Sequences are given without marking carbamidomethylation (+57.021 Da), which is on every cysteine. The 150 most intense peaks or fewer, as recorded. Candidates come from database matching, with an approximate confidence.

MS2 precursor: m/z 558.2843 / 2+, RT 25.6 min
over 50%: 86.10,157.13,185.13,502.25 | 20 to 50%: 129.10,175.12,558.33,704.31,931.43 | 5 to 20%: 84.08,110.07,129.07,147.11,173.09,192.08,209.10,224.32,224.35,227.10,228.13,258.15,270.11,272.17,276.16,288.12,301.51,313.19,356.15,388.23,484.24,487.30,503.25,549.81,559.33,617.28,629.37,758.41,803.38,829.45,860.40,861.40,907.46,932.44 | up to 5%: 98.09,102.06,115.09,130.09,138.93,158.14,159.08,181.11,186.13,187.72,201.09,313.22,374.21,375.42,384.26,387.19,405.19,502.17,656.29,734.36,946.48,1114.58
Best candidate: ALAGVSDPEEK - secure, 99%
Formula: C47H78N12O19
Calculated mass: 1114.5506 Da
Share of listed intensity explained: 68%
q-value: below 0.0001
Protein: GMP synthase [glutamine-hydrolyzing] (guaA, A0ABY6IA81)
Measured neutral mass: 1114.554 Da
Order not fixed by the main ion series: A1-L2, P8-E9
Matched peaks:
147.11: y1
276.16: y2
502.25: y4
617.28: y5
704.31: y6
803.38: y7
860.40: y8
931.43: y9
185.13: b2
313.19: b4
129.10: y1-H2O
130.09: y1-NH3
258.15: y2-H2O
387.19: y3-H2O
484.24: y4-H2O
157.13: a2
129.07: internal-AG
227.10: internal-PE
228.13: internal-AGV
356.15: internal-PEE
84.08: immonium K-NH3
86.10: immonium L/I
102.06: immonium E
158.14: a2 isotope
503.25: y4 isotope
861.40: y8 isotope
932.44: y9 isotope

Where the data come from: Derived from Streptomyces peucetius subsp. caesius. Cleavage enzyme: trypsin. These are HCD spectra acquired on Q Exactive HF.